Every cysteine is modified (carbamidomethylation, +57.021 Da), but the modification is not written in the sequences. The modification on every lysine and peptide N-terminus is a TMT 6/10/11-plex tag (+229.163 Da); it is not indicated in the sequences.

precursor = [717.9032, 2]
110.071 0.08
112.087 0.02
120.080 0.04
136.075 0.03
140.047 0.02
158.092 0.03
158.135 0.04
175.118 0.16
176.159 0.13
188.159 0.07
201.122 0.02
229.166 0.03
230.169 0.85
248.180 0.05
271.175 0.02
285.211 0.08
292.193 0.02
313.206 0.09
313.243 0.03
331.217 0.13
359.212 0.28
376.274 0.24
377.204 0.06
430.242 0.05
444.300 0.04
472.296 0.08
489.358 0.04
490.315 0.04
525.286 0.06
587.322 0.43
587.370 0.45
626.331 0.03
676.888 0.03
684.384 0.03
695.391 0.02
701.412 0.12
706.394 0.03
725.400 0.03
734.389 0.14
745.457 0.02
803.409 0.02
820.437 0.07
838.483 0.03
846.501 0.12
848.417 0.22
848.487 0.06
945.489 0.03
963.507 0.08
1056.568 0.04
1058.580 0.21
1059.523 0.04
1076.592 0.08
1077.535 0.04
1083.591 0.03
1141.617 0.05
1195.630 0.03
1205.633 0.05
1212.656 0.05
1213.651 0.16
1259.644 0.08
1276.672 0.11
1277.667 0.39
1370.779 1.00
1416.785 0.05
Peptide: ELDFNPNK
Confidence: confident
PTMs: only the fixed ones; Molecular formula: C59[13C]8H105N13[15N]2O19; Precursor error: -0.1 ppm; Matched intensity: 47%; Bond coverage: 7 of 7; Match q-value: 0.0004; From protein: EIPR1-like beta-propeller domain-containing protein (NEMVEDRAFT_v1g185644, A7S4Q6); Residues: 238-245; Stretches of unproven order: none
Marked peaks: imm F 120.080, intact tag 230.169, a1 331.217, b1 359.212, y1 376.274, a2 444.300, b2 472.296, y2 490.315, b3 587.322, y3 587.370, y4-NH3 684.384, y4 701.412, a4 706.394, b4 734.389, y5 848.487, b6 945.489, y6 963.507, y7-H2O 1058.580, b7 1059.523, y7 1076.592

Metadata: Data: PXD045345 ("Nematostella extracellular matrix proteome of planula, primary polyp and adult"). Material from Nematostella vectensis was analysed. Experimental condition: material: decellularized mesoglea (extracellular matrix). Enzyme: trypsin. Analysis was carried out on Q Exactive.